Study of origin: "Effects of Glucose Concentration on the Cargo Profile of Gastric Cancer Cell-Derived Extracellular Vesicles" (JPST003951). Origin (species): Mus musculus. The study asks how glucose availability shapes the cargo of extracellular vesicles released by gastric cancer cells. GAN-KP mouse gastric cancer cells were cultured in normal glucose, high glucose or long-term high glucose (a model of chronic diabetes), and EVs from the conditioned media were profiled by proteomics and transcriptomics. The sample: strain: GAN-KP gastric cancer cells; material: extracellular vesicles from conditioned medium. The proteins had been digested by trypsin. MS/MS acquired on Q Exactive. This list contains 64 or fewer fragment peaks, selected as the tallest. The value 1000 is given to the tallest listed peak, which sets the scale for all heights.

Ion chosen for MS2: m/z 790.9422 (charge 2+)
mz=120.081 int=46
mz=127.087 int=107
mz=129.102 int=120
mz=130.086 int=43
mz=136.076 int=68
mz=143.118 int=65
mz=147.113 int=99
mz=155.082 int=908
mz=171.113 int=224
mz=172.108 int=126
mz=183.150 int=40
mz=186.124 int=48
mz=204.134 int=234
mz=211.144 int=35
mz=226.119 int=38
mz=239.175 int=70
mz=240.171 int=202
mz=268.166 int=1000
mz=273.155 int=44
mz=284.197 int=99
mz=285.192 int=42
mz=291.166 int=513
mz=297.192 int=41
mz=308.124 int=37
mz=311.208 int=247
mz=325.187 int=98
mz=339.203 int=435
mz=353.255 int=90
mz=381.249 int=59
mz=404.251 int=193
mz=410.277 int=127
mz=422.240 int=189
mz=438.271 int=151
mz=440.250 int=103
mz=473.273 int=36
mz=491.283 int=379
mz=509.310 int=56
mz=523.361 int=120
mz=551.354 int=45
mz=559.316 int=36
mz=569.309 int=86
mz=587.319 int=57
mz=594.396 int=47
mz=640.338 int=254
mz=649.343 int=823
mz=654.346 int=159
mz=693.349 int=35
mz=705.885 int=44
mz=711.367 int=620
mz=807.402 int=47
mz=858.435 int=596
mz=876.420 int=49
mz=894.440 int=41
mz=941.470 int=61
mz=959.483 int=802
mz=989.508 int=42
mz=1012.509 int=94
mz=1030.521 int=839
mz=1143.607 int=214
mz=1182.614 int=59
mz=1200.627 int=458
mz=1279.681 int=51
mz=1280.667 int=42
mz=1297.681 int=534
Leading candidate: LGLPGLATFGYSLSGK (prob. 99%)
Molecular formula: C74H117N17O21
Theoretical neutral mass: 1579.8610 Da
Cleavages seen: 14 of 15
From protein: Integrin alpha-3 (Itga3, Q62470)
Location: 423-438
Protein's organism: Mus musculus
Residues the ladder does not order: L1-G2
Fragment annotation:
mz=120.081 int=46 F immonium
mz=127.087 int=107 PG-CO internal
mz=129.102 int=120 y1-H2O
mz=130.086 int=43 y1-NH3
mz=136.076 int=68 Y immonium
mz=143.118 int=65 a2
mz=147.113 int=99 y1
mz=155.082 int=908 PG internal
mz=171.113 int=224 b2
mz=172.108 int=126 ?
mz=183.150 int=40 LP-CO internal
mz=186.124 int=48 y2-H2O
mz=204.134 int=234 y2
mz=211.144 int=35 LP internal
mz=226.119 int=38 ?
mz=239.175 int=70 ?
mz=240.171 int=202 ?
mz=268.166 int=1000 GLP internal
mz=273.155 int=44 y3-H2O
mz=284.197 int=99 b3
mz=285.192 int=42 ?
mz=291.166 int=513 y3
mz=297.192 int=41 ?
mz=308.124 int=37 GYS internal
mz=311.208 int=247 ?
mz=325.187 int=98 GLPG internal
mz=339.203 int=435 PGLA internal
mz=353.255 int=90 a4
mz=381.249 int=59 b4
mz=404.251 int=193 y4
mz=410.277 int=127 a5
mz=422.240 int=189 ?
mz=438.271 int=151 b5
mz=440.250 int=103 PGLAT internal
mz=473.273 int=36 y5-H2O
mz=491.283 int=379 y5
mz=509.310 int=56 ?
mz=523.361 int=120 a6
mz=551.354 int=45 b6
mz=559.316 int=36 ?
mz=569.309 int=86 ?
mz=587.319 int=57 PGLATF internal
mz=594.396 int=47 ?
mz=640.338 int=254 y13-H2O^2
mz=649.343 int=823 y13^2
mz=654.346 int=159 y6
mz=693.349 int=35 ?
mz=705.885 int=44 y14^2
mz=711.367 int=620 y7
mz=807.402 int=47 ?
mz=858.435 int=596 y8
mz=876.420 int=49 ?
mz=894.440 int=41 ?
mz=941.470 int=61 y9-H2O
mz=959.483 int=802 y9
mz=989.508 int=42 ?
mz=1012.509 int=94 y10-H2O
mz=1030.521 int=839 y10
mz=1143.607 int=214 y11
mz=1182.614 int=59 y12-H2O
mz=1200.627 int=458 y12
mz=1279.681 int=51 ?
mz=1280.667 int=42 ?
mz=1297.681 int=534 y13